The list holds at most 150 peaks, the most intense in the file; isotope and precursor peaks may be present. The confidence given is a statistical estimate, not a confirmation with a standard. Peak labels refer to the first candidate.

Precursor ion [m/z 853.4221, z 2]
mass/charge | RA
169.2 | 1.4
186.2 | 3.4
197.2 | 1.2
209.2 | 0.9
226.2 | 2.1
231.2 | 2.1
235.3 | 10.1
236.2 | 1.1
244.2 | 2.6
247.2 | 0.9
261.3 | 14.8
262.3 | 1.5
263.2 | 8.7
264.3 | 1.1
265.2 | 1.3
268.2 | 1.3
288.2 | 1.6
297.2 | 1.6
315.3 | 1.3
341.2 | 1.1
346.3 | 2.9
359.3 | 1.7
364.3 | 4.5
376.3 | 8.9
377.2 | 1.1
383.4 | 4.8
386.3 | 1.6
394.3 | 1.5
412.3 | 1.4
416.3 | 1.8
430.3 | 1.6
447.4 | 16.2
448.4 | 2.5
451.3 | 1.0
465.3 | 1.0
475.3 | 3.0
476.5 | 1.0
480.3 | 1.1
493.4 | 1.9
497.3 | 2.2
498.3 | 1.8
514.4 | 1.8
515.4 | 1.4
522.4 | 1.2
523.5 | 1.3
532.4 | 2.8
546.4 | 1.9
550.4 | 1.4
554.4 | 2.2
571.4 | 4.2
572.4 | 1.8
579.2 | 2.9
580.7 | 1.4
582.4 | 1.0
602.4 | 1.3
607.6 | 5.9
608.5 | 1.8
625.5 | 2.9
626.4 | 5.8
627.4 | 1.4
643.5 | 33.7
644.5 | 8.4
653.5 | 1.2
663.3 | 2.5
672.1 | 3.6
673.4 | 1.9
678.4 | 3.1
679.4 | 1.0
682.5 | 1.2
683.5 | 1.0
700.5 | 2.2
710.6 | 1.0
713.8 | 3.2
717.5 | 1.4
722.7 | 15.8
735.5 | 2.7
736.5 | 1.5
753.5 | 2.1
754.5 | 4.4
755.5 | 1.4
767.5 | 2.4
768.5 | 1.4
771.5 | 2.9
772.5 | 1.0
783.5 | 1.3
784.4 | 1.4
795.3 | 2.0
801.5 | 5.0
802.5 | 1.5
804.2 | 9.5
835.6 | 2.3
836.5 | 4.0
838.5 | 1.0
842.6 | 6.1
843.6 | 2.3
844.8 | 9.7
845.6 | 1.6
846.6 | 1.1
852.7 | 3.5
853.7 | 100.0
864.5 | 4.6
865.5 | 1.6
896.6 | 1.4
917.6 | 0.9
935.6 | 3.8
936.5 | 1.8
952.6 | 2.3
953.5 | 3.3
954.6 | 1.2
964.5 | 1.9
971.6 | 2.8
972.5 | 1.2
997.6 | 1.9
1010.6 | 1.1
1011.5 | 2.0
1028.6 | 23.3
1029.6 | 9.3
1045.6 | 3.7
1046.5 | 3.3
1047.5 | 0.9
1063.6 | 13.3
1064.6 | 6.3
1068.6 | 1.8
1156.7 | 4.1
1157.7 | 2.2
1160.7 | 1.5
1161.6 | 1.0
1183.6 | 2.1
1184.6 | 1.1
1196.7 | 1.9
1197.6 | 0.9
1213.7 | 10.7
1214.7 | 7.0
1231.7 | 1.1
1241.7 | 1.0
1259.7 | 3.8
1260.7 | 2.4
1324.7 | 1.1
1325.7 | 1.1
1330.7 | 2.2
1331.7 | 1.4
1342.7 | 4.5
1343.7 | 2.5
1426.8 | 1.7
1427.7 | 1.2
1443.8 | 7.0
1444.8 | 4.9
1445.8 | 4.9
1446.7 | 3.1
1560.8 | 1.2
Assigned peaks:
261.3: y2 +NK
376.3: y3 +D
447.4: y4 +A
546.4: y5 +V
643.5: y6 +P
771.5: y7 +Q
842.6: y8 +A
971.6: y9 +E
1028.6: y10 +G
1156.7: y11 +K
579.2: y11(2+)
1213.7: y12 +G
607.6: y12(2+)
1342.7: y13 +E
672.1: y13(2+)
1443.8: y14 +T
722.7: y14(2+)
804.2: y15(2+) +Y
263.2: b2 +VY
364.3: b3 +T
493.4: b4 +E
550.4: b5 +G
678.4: b6 +K
735.5: b7 +G
864.5: b8 +E
935.6: b9 +A
1063.6: b10 +Q
1160.7: b11 +P
1259.7: b12 +V
1330.7: b13 +A
1445.8: b14 +D
244.2: y2-NH3
359.3: y3-NH3
430.3: y4-NH3
625.5: y6-H2O
626.4: y6-NH3
753.5: y7-H2O
754.5: y7-NH3
953.5: y9-H2O
1010.6: y10-H2O
1011.5: y10-NH3
1196.7: y12-NH3
1324.7: y13-H2O
1426.8: y14-NH3
346.3: b3-H2O
475.3: b4-H2O
717.5: b7-H2O
917.6: b9-H2O
1045.6: b10-H2O
1241.7: b12-H2O
235.3: a2
465.3: a4
522.4: a5
836.5: a8
1231.7: a12
844.8: prec-H2O(2+)
377.2: y3 isotope
448.4: y4 isotope
476.5: b4-H2O isotope
627.4: y6-NH3 isotope
644.5: y6 isotope
679.4: b6 isotope
736.5: b7 isotope
755.5: y7-NH3 isotope
772.5: y7 isotope
843.6: y8 isotope
865.5: b8 isotope
936.5: b9 isotope
972.5: y9 isotope
1029.6: y10 isotope
1064.6: b10 isotope
1157.7: y11 isotope
1161.6: b11 isotope
1197.6: y12-NH3 isotope
1214.7: y12 isotope
1260.7: b12 isotope
1325.7: y13-H2O isotope
1331.7: b13 isotope
1343.7: y13 isotope
1444.8: y14 isotope
1446.7: b14 isotope
Matches:
1. VYTEGKGEAQPVADNK (prob. 0.99)
Modifications: none
Precursor mass error: -1.3 ppm

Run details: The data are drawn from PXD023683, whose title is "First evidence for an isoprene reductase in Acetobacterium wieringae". The protease used was trypsin. Instrument: Orbitrap Fusion Lumos; fragmentation: HCD. Fragments were measured at unit resolution, so match them within 0.5 m/z.